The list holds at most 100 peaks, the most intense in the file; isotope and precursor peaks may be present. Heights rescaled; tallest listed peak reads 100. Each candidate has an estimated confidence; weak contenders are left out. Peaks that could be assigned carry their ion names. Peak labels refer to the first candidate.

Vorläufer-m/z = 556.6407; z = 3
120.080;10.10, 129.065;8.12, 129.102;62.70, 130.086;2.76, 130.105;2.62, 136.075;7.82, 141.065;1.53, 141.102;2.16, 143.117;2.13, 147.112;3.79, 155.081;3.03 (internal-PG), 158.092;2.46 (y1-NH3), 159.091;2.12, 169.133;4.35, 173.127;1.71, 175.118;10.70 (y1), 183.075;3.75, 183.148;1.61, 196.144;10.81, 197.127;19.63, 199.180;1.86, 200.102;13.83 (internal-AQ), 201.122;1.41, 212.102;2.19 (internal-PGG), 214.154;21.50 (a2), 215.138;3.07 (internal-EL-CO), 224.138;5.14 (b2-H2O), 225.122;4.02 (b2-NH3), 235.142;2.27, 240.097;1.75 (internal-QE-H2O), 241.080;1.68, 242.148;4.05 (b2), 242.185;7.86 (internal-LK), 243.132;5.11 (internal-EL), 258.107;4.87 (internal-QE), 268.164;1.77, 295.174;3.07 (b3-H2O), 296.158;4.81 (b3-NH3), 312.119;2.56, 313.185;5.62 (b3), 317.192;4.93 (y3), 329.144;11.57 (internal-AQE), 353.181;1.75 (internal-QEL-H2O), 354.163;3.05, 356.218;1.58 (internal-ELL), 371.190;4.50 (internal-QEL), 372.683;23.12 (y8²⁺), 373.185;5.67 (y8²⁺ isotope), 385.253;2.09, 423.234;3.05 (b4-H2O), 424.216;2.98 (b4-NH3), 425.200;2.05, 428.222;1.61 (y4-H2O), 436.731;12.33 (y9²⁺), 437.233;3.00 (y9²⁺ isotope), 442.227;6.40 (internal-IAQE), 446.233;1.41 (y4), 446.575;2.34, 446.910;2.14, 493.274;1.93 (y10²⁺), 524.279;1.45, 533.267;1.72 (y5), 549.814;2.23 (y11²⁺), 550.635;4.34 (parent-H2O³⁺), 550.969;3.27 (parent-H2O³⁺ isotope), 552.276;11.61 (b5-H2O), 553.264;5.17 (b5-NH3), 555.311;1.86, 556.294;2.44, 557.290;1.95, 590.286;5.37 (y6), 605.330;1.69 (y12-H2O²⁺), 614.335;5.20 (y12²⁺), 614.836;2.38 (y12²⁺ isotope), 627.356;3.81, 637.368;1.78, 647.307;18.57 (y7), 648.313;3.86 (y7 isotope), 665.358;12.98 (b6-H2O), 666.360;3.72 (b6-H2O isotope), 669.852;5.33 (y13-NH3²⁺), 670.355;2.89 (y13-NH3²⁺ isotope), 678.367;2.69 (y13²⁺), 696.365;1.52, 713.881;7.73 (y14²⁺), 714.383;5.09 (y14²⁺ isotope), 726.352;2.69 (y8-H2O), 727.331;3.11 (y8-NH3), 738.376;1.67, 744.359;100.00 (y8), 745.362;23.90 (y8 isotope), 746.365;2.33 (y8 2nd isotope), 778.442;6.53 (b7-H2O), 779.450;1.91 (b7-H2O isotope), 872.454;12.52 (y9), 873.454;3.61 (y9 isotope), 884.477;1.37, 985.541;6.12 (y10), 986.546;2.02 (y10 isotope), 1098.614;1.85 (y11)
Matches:
#1 QIAQELLKPGGSEAAR (prob. 0.99)
Elemental formula: C71H122N22O24 | Calculated mass: 1666.9002 Da | Backbone bonds with an ion: 13 of 15 | Organism: Phaeodactylum tricornutum | Precursor neutral mass: 1666.900 Da

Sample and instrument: organism=Phaeodactylum tricornutum. Experimental condition: material: cells. Digestion of the proteins employed trypsin. Data were collected on Q Exactive Plus.